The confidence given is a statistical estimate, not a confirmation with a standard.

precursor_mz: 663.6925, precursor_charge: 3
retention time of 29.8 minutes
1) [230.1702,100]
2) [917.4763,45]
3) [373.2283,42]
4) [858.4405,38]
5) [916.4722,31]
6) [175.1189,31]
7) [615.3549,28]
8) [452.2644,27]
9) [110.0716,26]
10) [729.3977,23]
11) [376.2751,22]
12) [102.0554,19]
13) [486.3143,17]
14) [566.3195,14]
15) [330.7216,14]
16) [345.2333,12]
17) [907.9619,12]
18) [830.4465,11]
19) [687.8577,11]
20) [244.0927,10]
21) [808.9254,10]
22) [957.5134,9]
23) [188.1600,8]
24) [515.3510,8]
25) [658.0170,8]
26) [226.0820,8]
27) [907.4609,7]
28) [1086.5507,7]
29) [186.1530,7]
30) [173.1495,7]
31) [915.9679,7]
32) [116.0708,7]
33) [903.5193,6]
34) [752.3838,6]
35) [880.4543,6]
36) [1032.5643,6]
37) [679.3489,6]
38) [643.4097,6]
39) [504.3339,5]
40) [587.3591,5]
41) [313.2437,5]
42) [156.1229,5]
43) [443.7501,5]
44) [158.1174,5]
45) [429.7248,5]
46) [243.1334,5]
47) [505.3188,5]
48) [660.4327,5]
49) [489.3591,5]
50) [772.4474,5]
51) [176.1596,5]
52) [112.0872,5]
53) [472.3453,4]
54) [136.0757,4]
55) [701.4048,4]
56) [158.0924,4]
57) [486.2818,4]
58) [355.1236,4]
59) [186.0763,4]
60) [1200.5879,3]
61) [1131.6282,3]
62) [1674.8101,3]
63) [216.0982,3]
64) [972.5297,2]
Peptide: (tmt)-E(me)LENEVENEQK(tmt)R
Assignment confidence: 0.90
Modifications: a TMT 6/10/11-plex tag on the N-terminus, methylation on E1 and a TMT 6/10/11-plex tag on K11
Monoisotopic mass: 1988.0580 Da
Bonds covered: 10 of 11
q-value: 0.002
Observed mass: 1988.056 Da
Order not fixed by the main ion series: Q10-K11
Marked peaks: y1 at 175.12; y3 at 660.43; y3^2 at 330.72; y5 at 903.52; y5^2 at 452.26; y6 at 1032.56; y7 at 1131.63; y7^2 at 566.32; y9^2 at 687.86; y10^2 at 752.38; y11^2 at 808.93; b1 at 373.23; b2 at 486.31; b3 at 615.35; b4 at 729.40; b5 at 858.44; b6 at 957.51; b7 at 1086.55; b8 at 1200.59; y1-17 at 158.09; y2-17 at 515.35; y3-17 at 643.41; y4-17 at 772.45; y5-17^2 at 443.75; y9-17^2 at 679.35; a1 at 345.23; a3 at 587.36; a4 at 701.40; a5 at 830.45; precursor-17^3 at 658.02; internal EN-28 at 216.10; internal EN-18 at 226.08; internal LE at 243.13; internal EN at 244.09; imm. E at 102.06; imm. R-17 at 112.09; tag ion at 230.17

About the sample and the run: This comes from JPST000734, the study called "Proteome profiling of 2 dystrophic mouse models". Sample origin: Mus musculus. The sample: strain: C57BL/6 background; material: tibialis anterior muscle; health: mixed: healthy and Duchenne muscular dystrophy models; multiplexed genotypes: wild type, mdx, mdx52 (3 mice each); fraction: IEF fraction 63. enzyme=trypsin. Tandem mass spectra were obtained on Q Exactive by means of HCD fragmentation.